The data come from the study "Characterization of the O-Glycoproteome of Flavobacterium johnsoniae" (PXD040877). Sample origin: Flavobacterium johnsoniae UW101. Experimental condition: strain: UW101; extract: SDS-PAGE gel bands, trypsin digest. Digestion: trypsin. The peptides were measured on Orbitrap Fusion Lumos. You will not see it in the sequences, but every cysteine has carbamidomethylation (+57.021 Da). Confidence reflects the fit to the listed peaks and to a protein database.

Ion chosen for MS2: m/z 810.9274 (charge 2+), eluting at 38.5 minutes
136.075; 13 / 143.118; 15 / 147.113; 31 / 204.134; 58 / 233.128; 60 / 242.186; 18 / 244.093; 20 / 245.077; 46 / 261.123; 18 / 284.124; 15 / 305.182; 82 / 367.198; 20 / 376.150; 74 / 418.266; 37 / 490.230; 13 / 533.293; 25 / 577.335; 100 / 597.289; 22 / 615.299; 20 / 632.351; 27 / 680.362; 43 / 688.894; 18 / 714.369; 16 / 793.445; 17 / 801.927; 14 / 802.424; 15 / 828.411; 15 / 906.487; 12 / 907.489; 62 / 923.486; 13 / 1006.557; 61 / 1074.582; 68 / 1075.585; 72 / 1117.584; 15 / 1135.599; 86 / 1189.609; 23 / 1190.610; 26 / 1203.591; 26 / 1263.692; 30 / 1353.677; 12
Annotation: y1+ +K = 147.113, y2+ +G = 204.134, y3+ +T = 305.182, y4+ +I = 418.266, y5+ +D = 533.293, y6+ +F = 680.362, y7+ +I = 793.445, y8+ +N = 907.489, y9+ +V = 1006.557, y10+ +E = 1135.599, y11+ +K = 1263.692, y11++ = 632.351, y12++ +I = 688.894, b2+ +EN[Deamidated] = 245.077, b5+ +IKE = 615.299, b6+ +V = 714.369, b7+ +N = 828.411, b10+ +IFD = 1203.591, y10-H2O+ = 1117.584, b5-H2O+ = 597.289, b8-H2O+ = 923.486, prec-H2O++ = 801.927, internal IK = 242.186, internal NIFD = 490.230, prec-H2O++ iso1 = 802.424
Top hit: EN[Deamidated]IKEVNIFDITGK
Certainty: 98%
Other candidates: none
Mods: deamidation on N2
Formula: C72H117N17O25
Mass error: -0.3 ppm
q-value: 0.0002
Stretches of unproven order: E1-N2